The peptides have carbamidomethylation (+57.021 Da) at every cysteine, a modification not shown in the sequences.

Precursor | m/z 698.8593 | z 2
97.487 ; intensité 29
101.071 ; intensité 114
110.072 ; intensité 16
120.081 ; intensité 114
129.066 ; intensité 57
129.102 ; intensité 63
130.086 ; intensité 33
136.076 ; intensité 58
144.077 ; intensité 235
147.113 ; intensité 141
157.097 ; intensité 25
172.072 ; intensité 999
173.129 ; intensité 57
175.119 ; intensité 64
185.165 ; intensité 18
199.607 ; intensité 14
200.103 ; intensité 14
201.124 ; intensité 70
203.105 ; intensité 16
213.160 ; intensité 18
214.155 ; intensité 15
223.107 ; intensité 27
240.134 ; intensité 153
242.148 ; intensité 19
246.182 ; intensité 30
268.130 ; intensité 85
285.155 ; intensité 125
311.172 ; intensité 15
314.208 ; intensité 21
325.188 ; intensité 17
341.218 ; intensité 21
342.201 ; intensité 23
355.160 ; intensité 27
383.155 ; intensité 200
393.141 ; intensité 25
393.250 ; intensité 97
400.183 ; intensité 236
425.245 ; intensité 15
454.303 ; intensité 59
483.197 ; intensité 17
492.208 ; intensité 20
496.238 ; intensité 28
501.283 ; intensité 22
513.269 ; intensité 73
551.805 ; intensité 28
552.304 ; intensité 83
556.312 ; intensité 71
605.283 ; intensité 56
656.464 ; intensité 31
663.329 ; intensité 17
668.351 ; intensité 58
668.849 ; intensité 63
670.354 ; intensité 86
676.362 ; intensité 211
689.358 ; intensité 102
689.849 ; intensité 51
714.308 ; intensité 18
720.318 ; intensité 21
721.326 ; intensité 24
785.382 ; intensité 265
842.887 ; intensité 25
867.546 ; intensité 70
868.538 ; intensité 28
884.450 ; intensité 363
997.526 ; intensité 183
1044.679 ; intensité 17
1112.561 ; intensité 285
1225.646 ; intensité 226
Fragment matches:
y1 147.113
y2 246.182
y3 393.250
y4 556.312
y5 670.354
y6 785.382
y7 884.450
y8 997.526
y9 1112.561
y10 1225.646
b1 172.072
b2 285.155
b3 400.183
b4 513.269
y1-H2O 129.102
y1-NH3 130.086
b2-NH3 268.130
b3-NH3 383.155
b4-NH3 496.238
a1 144.077
precursor-H2O 2+ 689.849
internal LV-CO 185.165
internal LV 213.160
internal IDL 342.201
internal DNY 393.141
internal VDNY 492.208
imm. Q 101.071
imm. F 120.081
imm. Y 136.076
Putative IDs:
* (carb)-QIDLVDNYFVK [0.99]
Mods: carbamylation on the N-terminus; Calculated monoisotopic mass: 1395.7034 Da; Explained intensity: 72%; Backbone bonds with an ion: 10 of 10; From protein: E3 ubiquitin-protein ligase TRIM33 (TRIM33, Q9UPN9); Residues: 190-200; Taxon: Homo sapiens

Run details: Source species: Homo sapiens. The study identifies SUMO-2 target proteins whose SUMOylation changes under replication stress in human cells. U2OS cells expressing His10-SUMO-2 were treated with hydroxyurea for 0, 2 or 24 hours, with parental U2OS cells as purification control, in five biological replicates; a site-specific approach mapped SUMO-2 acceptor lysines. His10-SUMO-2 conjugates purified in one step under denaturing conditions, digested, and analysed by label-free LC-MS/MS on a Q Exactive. Experimental condition: strain: U2OS; treatment: hydroxyurea; time: 2 h; extract: His10-SUMO-2 conjugate purification (denaturing). Proteins were cut into peptides with trypsin. Fragmentation by HCD.